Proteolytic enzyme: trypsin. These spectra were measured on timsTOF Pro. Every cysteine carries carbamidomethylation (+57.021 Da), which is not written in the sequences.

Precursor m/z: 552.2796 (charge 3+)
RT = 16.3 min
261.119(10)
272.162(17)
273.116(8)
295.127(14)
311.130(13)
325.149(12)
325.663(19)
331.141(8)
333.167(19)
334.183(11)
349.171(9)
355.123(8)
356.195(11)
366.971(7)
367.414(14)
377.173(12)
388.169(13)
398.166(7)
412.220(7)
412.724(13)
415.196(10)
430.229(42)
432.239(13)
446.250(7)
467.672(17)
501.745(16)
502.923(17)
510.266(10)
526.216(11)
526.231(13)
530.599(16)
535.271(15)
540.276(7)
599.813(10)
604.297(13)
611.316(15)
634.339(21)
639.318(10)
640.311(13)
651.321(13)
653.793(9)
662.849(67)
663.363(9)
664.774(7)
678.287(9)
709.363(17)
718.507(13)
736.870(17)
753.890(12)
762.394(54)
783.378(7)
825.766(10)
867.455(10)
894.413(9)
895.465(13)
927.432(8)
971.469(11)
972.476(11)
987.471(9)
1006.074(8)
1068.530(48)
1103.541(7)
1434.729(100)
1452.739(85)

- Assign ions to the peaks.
  y4 430.229 | y5++ +L 272.162 | y10 971.469 | y11 +P 1068.530 | y13++ +AK 634.339 | y14++ +G 662.849 | y15 +Q 1452.739 | y16++ +A 762.394 | b3 +MAQ 331.141 | b4 +G 388.169 | b10 927.432 | y4-H2O 412.220 | y15-H2O 1434.729 | y16-NH3++ 753.890 | b13-H2O++ 604.297 | int GGQL 356.195 | int PGEGG 398.166 | y10 M+1 972.476

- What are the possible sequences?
    MAQGAKPGEGGQLPGEK: very strong, 99%